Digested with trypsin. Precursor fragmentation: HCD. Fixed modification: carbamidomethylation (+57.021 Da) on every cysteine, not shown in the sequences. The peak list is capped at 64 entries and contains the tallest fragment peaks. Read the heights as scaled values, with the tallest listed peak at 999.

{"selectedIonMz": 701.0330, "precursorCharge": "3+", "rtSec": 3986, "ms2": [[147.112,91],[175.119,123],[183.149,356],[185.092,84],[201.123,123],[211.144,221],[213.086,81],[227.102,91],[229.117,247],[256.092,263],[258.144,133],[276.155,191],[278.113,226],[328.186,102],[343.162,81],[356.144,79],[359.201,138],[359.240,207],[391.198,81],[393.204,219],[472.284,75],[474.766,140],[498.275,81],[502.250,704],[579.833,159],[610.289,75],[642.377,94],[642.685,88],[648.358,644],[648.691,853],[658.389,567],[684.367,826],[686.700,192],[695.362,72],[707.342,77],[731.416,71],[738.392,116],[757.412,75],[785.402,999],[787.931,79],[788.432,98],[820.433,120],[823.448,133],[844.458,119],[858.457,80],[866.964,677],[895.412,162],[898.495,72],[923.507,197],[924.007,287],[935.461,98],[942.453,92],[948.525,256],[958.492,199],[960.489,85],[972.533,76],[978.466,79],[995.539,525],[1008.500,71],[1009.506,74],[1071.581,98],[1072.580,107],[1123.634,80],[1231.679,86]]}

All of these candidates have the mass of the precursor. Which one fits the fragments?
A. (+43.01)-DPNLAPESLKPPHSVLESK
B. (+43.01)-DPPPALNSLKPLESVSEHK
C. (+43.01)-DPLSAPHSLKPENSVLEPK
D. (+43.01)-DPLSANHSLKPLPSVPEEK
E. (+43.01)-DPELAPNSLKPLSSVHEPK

The answer is (+43.01)-DPLSANHSLKPLPSVPEEK, option D.

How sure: 0.99
Peak labels:
y1: 147.112
b2: 256.092
y2-H2O: 258.144
y2: 276.155
internal-PEE: 356.144
y7^2+: 393.204
y9^2+: 498.275
y4: 502.250
y18^3+: 648.358
y18^3+ isotope: 648.691
parent-NH3^3+: 695.362
y7: 785.402
y14^2+: 787.931
y14^2+ isotope: 788.432
y15^2+: 823.448
y16-NH3^2+: 858.457
y16^2+: 866.964
y8: 898.495
y17^2+: 923.507
y17^2+ isotope: 924.007
b9: 978.466
y9: 995.539
y10: 1123.634